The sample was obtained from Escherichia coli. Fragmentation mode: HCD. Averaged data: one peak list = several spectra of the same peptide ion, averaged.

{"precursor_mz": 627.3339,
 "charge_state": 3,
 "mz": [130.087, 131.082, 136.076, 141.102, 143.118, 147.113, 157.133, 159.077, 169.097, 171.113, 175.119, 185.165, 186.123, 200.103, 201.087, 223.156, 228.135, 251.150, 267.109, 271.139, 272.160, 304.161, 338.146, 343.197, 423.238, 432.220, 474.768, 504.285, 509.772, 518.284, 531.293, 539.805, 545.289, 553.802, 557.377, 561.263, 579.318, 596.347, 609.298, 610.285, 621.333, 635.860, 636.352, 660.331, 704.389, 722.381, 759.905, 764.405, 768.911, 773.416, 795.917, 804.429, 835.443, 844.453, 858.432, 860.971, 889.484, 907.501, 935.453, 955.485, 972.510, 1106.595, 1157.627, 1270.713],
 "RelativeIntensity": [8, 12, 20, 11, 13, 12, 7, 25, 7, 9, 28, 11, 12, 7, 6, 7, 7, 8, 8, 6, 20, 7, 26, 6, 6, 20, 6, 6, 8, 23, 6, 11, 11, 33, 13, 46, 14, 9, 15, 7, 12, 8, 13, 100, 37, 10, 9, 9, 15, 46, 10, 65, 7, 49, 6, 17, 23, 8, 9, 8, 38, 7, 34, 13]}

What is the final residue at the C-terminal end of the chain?
R, that is, arginine.

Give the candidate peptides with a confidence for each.
TGIAEHIK(cm)QAIVEQER
Estimated confidence: high, 99%
Next best: -

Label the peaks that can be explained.
a2 131.082, internal GI-CO 143.118, b2 159.077, internal GI 171.113, y1 175.119, internal QA 200.103, internal AE 201.087, internal HI-CO 223.156, internal HI 251.150, internal EH 267.109, b3 272.160, y2 304.161, internal AEH 338.146, b4 343.197, y3 432.220, b9-H2O^2 509.772, b10-H2O^2 545.289, y4 561.263, b6 609.298, precursor-H2O^3 621.333, y10^2 636.352, y5 660.331, b7 722.381, y6 773.416, y13-H2O^2 795.917, y7 844.453, y8-NH3 955.485, y8 972.510